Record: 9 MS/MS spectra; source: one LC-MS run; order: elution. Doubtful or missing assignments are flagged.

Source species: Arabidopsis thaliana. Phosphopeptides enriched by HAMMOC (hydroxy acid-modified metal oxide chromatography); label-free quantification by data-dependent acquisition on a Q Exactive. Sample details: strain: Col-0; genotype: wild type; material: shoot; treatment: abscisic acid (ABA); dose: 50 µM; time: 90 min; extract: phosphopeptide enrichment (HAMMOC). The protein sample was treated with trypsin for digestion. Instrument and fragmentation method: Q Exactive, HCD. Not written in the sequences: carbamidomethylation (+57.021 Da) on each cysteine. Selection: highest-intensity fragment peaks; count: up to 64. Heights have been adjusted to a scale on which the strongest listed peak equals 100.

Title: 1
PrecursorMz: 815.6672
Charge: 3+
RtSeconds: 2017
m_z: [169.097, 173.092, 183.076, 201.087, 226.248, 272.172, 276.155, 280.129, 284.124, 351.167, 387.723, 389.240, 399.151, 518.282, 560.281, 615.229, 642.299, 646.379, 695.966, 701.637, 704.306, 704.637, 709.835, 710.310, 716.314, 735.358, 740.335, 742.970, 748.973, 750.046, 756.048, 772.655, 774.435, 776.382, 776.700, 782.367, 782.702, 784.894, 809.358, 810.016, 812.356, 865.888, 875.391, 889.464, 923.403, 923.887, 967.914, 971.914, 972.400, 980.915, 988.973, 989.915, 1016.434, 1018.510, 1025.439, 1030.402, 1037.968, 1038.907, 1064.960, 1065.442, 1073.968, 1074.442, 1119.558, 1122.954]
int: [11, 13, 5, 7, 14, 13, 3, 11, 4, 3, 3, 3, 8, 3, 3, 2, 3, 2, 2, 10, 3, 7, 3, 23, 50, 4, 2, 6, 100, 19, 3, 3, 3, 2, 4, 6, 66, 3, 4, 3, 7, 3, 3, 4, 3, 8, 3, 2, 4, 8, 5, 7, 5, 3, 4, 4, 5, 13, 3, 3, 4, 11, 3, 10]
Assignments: y2 at 276.155, y3 at 389.240, y4 at 518.282, y5 at 646.379, y6 at 774.435, y6^2 at 387.723, y7 at 889.464, y8 at 1018.510, y9 at 1119.558, y9^2 at 560.281, y15^2 at 923.887, y17^2 at 1038.907, y18^2 at 1074.442, y19^2 at 1122.954, y19^3 at 748.973, y20^3 at 772.655, b2 at 201.087, y12-H3PO4^2 at 709.835, y16-H2O^2 at 972.400, y17-H3PO4^2 at 989.915, y17-NH3^2 at 1030.402, y18-H3PO4^2 at 1025.439, y19-H3PO4^2 at 1073.968, b2-H2O at 183.076, b3-H2O at 280.129, b4-H2O at 351.167, a2 at 173.092, internal PAN[+0.9840] at 284.124, internal PAN[+0.9840]D at 399.151, internal PAN[+0.9840]DTD at 615.229
What it could be:
1) EAPAN[+0.9840]DTDNT[+79.9663]SETEDQKELEK - 0.55
2) EAPANDTDN[+0.9840]T[+79.9663]SETEDQKELEK - 0.35

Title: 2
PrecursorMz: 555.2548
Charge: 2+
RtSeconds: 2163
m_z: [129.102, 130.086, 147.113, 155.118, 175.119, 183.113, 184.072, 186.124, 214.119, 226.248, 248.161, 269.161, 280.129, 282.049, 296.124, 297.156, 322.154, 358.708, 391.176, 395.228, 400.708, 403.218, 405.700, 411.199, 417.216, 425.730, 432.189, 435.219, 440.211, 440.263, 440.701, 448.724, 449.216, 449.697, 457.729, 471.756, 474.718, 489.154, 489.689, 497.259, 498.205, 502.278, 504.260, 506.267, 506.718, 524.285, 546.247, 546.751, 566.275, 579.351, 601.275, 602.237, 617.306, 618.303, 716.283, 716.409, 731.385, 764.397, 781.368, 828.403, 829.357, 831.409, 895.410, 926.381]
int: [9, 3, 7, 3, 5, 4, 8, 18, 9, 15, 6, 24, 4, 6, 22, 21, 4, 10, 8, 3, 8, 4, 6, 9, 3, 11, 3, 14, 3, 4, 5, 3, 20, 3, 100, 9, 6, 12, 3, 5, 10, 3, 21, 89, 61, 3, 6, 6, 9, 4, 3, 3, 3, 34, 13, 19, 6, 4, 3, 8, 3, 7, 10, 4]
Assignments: y1 at 147.113, y2 at 248.161, y3 at 395.228, y5 at 579.351, y6 at 716.409, y6^2 at 358.708, y8^2 at 471.756, y1-H2O at 129.102, y1-NH3 at 130.086, b3-H3PO4 at 296.124, b6-H3PO4 at 617.306, precursor-H3PO4^2 at 506.267, precursor-H2O^2 at 546.247, precursor-H2O^2 isotope at 546.751
What it could be:
1) S[+79.9663]PEHALFTK - 0.90
Modified residues: phosphorylation on S1
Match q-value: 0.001

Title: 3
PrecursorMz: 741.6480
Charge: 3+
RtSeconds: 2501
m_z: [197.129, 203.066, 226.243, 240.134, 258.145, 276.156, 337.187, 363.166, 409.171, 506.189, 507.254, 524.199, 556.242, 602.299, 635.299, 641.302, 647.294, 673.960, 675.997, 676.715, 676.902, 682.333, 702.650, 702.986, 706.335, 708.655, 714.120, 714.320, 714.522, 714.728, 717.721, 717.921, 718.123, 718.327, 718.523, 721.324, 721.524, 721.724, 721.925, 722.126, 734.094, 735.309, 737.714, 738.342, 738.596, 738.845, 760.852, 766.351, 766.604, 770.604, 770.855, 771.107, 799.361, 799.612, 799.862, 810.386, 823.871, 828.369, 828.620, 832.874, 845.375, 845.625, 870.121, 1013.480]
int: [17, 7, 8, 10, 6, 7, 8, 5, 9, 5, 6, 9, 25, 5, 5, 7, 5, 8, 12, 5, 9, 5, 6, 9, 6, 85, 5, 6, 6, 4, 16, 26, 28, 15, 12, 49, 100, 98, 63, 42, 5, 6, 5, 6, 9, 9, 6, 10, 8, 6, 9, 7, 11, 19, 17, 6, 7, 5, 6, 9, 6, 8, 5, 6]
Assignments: y16^3 at 673.960, b2 at 203.066, b9^2 at 556.242, y9-H3PO4^2 at 507.254, y11-H3PO4^2 at 647.294, y14-H3PO4^2 at 832.874, b9-H3PO4 at 1013.480, precursor-H3PO4^3 at 708.655, precursor-H2O^3 at 735.309
What it could be:
1) SDEKEEILS[+79.9663]PRS[+79.9663]AEETNK at M+1 - 0.30
2) SDEKEEILS[+79.9663]PRSAEET[+79.9663]NK at M+1 - 0.25
3) something unlisted - 0.45

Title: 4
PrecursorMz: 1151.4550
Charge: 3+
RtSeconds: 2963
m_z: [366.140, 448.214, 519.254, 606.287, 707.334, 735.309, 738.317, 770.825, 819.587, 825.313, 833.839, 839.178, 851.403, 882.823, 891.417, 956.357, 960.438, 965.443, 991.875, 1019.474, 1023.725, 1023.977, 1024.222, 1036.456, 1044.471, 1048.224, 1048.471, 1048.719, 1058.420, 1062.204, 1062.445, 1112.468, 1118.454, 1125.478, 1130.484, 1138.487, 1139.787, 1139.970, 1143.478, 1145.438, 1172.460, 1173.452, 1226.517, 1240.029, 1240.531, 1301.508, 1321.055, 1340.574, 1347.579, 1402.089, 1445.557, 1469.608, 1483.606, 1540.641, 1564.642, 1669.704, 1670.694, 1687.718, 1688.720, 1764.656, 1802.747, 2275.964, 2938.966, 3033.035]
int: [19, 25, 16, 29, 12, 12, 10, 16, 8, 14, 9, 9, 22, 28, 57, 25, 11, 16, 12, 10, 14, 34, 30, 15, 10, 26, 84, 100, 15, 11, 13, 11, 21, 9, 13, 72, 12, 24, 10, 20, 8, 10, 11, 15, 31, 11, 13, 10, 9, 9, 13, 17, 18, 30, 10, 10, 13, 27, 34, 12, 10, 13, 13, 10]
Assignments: y4 at 448.214, y5 at 519.254, y6 at 606.287, y7 at 707.334, y9 at 891.417, y10 at 1058.420, y11 at 1172.460, y12 at 1301.508, y14 at 1445.557, y16^2 at 825.313, y17 at 1764.656, y17^2 at 882.823, y18^2 at 956.357, y19^2 at 991.875, b7 at 738.317, b8 at 851.403, b9 at 965.443, b10 at 1125.478, b11 at 1226.517, b12 at 1340.574, b13 at 1469.608, b13^2 at 735.309, b14 at 1540.641, b14^2 at 770.825, b15 at 1687.718, b16 at 1802.747, y10-H3PO4 at 960.438, y14-H3PO4 at 1347.579, y17-H3PO4^2 at 833.839, b15-H2O at 1669.704, b15-NH3 at 1670.694, precursor-H3PO4^3 at 1118.454, precursor-NH3^3 at 1145.438, b15 isotope at 1688.720
What it could be:
1) GHVSQNDLNCTNEAFN[+0.9840]GM[+15.9949]GSENS[+79.9663]PSTSASADR at M+1 - 0.90
Modified residues: deamidation on N16, oxidation on M18 and phosphorylation on S23

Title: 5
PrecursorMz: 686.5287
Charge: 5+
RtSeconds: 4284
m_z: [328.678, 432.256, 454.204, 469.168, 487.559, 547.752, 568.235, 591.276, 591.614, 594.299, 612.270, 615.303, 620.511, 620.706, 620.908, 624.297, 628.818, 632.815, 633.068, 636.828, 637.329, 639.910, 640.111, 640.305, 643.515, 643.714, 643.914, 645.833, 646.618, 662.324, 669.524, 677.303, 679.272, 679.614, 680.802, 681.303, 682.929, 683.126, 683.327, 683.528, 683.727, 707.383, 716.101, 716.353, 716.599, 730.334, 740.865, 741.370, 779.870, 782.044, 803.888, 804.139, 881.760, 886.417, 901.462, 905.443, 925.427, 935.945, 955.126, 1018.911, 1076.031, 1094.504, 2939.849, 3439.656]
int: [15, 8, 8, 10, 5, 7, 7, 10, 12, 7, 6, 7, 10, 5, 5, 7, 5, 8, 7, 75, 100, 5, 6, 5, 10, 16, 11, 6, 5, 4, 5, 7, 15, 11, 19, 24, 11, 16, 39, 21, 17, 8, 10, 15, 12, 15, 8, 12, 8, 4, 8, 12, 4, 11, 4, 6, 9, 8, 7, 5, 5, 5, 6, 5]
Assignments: y4 at 432.256, y6^2 at 328.678, y10 at 1094.504, y10^2 at 547.752, y11^2 at 612.270, y12^2 at 680.802, y12^3 at 454.204, y13^2 at 730.334, y14^2 at 779.870, y21^3 at 782.044, y24^3 at 881.760, y25^3 at 905.443, b4 at 469.168, b5 at 568.235, b16^2 at 886.417, b16^3 at 591.276, b17^2 at 935.945, b17^3 at 624.297, precursor-H2O^5 at 682.929, precursor-NH3^5 at 683.126, b16^3 isotope at 591.614, y12^2 isotope at 681.303, precursor-NH3^5 isotope at 683.327, precursor-NH3^5 2nd isotope at 683.528, precursor-NH3^5 3rd isotope at 683.727
What it could be:
1) SEN[+0.9840]HVFADAIGHHIQNVVVHEGEHDSHGSIR - 0.85
2) something unlisted - 0.15
Modified residues: deamidation on N3
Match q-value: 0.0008

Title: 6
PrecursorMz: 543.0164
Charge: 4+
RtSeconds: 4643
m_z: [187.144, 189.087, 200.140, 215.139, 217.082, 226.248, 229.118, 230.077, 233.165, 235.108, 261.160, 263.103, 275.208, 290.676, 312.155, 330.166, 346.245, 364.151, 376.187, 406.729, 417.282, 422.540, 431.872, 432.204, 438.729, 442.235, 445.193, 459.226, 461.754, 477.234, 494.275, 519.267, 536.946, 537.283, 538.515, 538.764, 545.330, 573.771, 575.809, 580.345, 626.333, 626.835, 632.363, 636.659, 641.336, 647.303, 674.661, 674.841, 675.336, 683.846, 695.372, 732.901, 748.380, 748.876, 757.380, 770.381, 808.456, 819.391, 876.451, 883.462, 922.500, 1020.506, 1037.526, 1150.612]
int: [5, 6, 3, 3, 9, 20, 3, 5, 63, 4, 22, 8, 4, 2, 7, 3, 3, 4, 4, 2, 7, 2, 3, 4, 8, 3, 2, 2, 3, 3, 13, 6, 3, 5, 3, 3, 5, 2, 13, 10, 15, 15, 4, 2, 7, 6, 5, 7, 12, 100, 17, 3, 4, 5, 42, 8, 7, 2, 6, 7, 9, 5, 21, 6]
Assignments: y5 at 545.330, y6 at 632.363, y8 at 876.451, y8^2 at 438.729, y13^2 at 732.901, y17^3 at 674.661, b2 at 263.103, b10^2 at 647.303, b10^3 at 431.872, y8-CH4SO^2 at 406.729, a2 at 235.108, precursor-H2O^4 at 538.515, precursor-NH3^4 at 538.764, b10^3 isotope at 432.204
What it could be:
1) FDW[+3.9949]DHPLHLQPM[+15.9949]SPTTVK - 0.35
2) something unlisted - 0.65

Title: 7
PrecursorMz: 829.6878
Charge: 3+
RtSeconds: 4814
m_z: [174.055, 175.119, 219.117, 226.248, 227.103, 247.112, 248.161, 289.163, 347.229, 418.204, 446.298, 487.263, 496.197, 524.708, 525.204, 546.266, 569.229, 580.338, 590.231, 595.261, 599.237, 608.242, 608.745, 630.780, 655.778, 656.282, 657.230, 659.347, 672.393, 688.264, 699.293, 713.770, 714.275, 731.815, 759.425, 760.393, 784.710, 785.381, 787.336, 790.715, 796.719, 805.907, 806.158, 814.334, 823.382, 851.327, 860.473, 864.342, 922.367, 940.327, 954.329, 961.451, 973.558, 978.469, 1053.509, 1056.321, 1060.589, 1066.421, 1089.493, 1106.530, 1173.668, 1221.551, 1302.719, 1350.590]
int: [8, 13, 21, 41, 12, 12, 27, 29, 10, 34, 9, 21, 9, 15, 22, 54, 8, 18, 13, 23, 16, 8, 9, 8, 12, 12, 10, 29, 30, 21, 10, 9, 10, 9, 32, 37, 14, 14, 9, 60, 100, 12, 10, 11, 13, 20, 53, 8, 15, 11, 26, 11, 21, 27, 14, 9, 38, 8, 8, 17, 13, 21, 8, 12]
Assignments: y1 at 175.119, y2 at 289.163, y3 at 418.204, y4 at 546.266, y5 at 659.347, y6 at 760.393, y7 at 978.469, y8 at 1106.530, y9 at 1221.551, y10 at 1350.590, b2 at 247.112, b4 at 525.204, b5 at 688.264, b6 at 851.327, b7 at 922.367, b9 at 1066.421, y7-NH3 at 961.451, y8-NH3 at 1089.493, b6-CH4SO at 787.336, a2 at 219.117
What it could be:
1) M[+15.9949]VYDYYASGAEDQW[+31.9898]TLQENR - 0.90
Modified residues: oxidation on M1 and dioxidation on W14
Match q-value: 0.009

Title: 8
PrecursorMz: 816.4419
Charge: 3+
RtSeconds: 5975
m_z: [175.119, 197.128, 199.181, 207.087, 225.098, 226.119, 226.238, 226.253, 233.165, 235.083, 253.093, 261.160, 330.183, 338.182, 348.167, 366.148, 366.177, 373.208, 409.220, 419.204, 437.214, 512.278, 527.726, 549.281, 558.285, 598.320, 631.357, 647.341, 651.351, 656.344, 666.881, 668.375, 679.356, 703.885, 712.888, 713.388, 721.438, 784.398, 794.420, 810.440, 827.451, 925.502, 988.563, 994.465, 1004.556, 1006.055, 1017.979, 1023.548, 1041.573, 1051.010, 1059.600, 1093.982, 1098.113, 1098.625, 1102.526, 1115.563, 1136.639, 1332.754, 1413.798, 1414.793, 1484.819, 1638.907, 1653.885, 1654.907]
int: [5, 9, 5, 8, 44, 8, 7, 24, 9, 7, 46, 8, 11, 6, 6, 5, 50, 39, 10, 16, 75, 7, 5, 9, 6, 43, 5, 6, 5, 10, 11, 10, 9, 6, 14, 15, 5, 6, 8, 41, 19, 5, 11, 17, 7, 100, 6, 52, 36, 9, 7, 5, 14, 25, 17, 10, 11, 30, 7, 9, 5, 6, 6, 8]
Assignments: y3 at 373.208, y5 at 598.320, y10 at 1023.548, y10^2 at 512.278, y11 at 1136.639, y13 at 1332.754, y13^2 at 666.881, y16 at 1653.885, y16^2 at 827.451, y19^2 at 1006.055, y20^2 at 1041.573, y21^2 at 1098.113, b2 at 253.093, b3 at 366.177, b4 at 437.214, b7 at 794.420, b10 at 1115.563, b10^2 at 558.285, b12^2 at 656.344, b13^2 at 712.888, b18^2 at 925.502, b2-H2O at 235.083, b3-H2O at 348.167, b4-H2O at 419.204, b10-H2O^2 at 549.281, b12-H2O^2 at 647.341, b13-H2O^2 at 703.885, a2 at 225.098, a3 at 338.182, a4 at 409.220, precursor-H2O^3 at 810.440, internal PV at 197.128, internal PQ at 226.119, internal FL-CO at 233.165, internal FL at 261.160, internal PSHPVI at 631.357, internal PFLPSH at 679.356, b13^2 isotope at 713.388
What it could be:
1) N[+0.9840]HLAPFLPSHPVIPTGGIPQPEK - 0.90
Modified residues: deamidation on N1
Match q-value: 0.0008

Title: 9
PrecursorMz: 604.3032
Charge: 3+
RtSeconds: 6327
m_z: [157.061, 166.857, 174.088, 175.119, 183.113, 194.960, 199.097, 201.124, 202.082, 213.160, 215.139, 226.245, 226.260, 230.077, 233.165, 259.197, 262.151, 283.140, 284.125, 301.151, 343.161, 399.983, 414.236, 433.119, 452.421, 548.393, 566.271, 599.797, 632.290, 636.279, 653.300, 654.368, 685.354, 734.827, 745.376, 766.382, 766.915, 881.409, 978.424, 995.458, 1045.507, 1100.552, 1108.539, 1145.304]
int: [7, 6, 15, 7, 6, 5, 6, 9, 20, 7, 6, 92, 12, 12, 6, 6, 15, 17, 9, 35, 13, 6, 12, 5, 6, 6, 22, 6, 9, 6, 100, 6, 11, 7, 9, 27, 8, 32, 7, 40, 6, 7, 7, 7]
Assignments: y1 at 175.119, y2 at 262.151, y4 at 566.271, y5 at 653.300, y6 at 766.382, y7 at 881.409, y8 at 995.458, y9 at 1108.539, b2 at 202.082, b3 at 301.151, b4 at 414.236, b10 at 1045.507, y5-NH3 at 636.279, y8-NH3 at 978.424, b3-H2O at 283.140, b3-NH3 at 284.125, b7-H2O at 685.354, a2 at 174.088, internal IS-H2O at 183.113, internal IS at 201.124, internal VI at 213.160, internal TL at 215.139, internal ND at 230.077, internal LND at 343.161
What it could be:
1) NSVISTTLNDLSNW[+3.9949]SR - 0.90
Modified residues: oxidation to kynurenine on W14
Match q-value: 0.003